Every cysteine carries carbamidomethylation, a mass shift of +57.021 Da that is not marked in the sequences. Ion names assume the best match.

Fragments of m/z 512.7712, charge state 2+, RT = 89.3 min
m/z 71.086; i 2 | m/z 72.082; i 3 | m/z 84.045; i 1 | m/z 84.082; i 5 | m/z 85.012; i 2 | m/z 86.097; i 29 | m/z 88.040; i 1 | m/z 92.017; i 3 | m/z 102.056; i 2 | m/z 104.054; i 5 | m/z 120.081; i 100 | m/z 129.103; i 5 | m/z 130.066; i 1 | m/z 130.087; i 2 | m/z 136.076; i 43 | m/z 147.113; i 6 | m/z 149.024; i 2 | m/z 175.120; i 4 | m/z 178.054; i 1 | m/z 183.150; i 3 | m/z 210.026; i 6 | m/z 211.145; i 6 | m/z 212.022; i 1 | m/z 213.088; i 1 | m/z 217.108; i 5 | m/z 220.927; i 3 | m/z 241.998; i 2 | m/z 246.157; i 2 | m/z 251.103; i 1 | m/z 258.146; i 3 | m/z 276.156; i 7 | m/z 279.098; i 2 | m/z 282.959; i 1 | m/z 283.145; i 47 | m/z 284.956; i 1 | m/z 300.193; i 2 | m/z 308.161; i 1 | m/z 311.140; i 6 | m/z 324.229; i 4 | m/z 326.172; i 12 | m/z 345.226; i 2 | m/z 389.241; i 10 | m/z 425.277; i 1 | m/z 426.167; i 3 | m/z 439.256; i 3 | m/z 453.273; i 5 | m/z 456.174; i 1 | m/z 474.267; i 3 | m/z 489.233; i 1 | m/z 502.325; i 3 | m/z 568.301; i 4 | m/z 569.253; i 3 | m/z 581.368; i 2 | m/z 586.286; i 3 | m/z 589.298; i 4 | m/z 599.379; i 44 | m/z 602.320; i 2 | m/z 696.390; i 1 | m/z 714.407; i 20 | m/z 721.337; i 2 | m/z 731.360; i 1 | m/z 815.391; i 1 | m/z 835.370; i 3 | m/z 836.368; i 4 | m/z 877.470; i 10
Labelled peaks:
- 147.113: y1
- 276.156: y2
- 389.241: y3
- 502.325: y4
- 599.379: y5
- 300.193: y5++
- 714.407: y6
- 877.470: y7
- 311.140: b2
- 426.167: b3
- 129.103: y1-H2O
- 130.087: y1-NH3
- 258.146: y2-H2O
- 581.368: y5-H2O
- 696.390: y6-H2O
- 283.145: a2
- 183.150: internal PL-CO
- 211.145: internal PL
- 213.088: internal DP
- 251.103: internal YD-CO
- 279.098: internal YD
- 324.229: internal PLL
- 326.172: internal DPL
- 439.256: internal DPLL
- 453.273: internal PLLE
- 489.233: internal YDPL
- 84.045: imm E-H2O
- 84.082: imm K-NH3
- 86.097: imm L/I
- 88.040: imm D
- 102.056: imm E
- 120.081: imm F
- 136.076: imm Y
ID: FYDPLLEK
Certainty: high, 99%
Elemental formula: C50H73N9O14
Error: +0.1 ppm
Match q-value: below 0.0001
Order not shown by the fragments: none
Another precursor seems to contribute: KDDNLLDMDEVAR [z=3] - y1 175.120, y2 246.157, y3 345.226, y4 474.267, b5 586.286, y5 589.298, y7 835.370

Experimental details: The peptides come from proteins digested with trypsin. The experiment used Q Exactive as its mass spectrometer.